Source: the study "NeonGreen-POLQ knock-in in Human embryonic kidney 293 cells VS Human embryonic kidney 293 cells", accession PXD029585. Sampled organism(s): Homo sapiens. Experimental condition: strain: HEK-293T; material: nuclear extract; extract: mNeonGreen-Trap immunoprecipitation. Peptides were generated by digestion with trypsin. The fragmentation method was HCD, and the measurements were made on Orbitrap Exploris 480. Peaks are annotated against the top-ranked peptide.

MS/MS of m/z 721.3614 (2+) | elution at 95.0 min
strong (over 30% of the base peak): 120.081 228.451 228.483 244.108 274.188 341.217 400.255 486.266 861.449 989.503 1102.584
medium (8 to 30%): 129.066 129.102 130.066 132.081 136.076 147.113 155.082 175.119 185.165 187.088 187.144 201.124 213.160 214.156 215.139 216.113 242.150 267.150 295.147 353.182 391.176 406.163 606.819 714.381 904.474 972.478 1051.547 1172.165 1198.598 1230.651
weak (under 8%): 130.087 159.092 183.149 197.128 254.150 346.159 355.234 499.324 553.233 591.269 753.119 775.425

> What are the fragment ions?
| m/z | ion |
|---|---|
| 400.255 | y4 |
| 120.081 | imm(F) |
| 244.108 | b2 |
| 216.113 | a2 |
| 129.102 | y1-H2O |
| 904.474 | y8 |
| 1051.547 | y9 |
| 406.163 | int(FEE) |
| 391.176 | b3 |
| 147.113 | y1 |
| 499.324 | y5 |
| 553.233 | int(FFEE) |
| 130.087 | y1-NH3 |
| 254.150 | int(VPG) |
| 159.092 | imm(W) |

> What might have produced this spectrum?
GWFFEEFVPGVK (secure)

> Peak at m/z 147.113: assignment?
Peak m/z 147.113 -> y1: the last residue (K), charge 1+.

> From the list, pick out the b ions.
b2 and b3.

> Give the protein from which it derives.
Tigger transposable element-derived protein 5 (TIGD5, Q53EQ6), residues 330 to 341.

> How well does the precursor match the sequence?
The error is +0.3 ppm, given a calculated m/z of 721.3612.